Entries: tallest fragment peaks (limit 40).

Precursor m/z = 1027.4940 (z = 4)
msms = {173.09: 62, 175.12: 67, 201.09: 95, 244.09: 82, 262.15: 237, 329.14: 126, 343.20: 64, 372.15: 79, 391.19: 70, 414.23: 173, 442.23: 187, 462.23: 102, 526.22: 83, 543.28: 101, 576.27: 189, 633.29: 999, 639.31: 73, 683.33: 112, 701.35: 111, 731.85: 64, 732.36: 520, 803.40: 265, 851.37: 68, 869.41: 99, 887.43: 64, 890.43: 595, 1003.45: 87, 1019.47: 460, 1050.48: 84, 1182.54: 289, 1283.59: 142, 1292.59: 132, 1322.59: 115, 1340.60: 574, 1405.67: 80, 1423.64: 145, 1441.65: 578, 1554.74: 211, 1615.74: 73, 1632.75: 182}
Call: no reliable match
Measured neutral mass: 4105.947 Da

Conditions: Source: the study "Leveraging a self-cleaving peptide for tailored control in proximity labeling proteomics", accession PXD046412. Sample species: Homo sapiens. Experimental condition: material: cells; extract: streptavidin pull-down of biotinylated proteins. Proteins were subjected to digestion with trypsin. Which instrument? Q Exactive HF. Fragment m/z values are accurate only to about 0.5.